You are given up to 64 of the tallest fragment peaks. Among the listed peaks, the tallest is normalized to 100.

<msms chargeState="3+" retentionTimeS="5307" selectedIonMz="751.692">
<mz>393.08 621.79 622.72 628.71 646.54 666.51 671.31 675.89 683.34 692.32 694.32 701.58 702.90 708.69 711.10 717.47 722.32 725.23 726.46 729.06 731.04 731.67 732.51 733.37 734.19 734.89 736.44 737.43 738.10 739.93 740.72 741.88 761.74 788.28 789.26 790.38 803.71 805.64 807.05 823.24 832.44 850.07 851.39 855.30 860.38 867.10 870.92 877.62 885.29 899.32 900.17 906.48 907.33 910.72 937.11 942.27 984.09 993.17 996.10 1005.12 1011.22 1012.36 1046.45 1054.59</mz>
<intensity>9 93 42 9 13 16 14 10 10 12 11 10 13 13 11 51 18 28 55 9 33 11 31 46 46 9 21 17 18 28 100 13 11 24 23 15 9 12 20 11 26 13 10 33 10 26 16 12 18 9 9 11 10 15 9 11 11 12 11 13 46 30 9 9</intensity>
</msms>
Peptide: EEEFDFDVPEDLGPLQFVK
Match confidence: strong
Modified residues: none
Calculated mass: 2252.0525 Da
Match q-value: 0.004
Observed mass: 2252.054 Da
Residues whose order the peaks leave open: E1-F6, P9-L12, P14-Q16, F17-K19
Labelled peaks: y3 at 393.08; y11^2 at 621.79; y12^2 at 671.31; y13^2 at 729.06; y6 at 731.04; b12^2 at 733.37; b13^2 at 761.74; y7 at 788.28; b8 at 1011.22; b8 M+1 at 1012.36

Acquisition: The proteins underwent trypsin digestion. The fragments were produced by CID. Expect fragment mass errors of up to 0.5 m/z.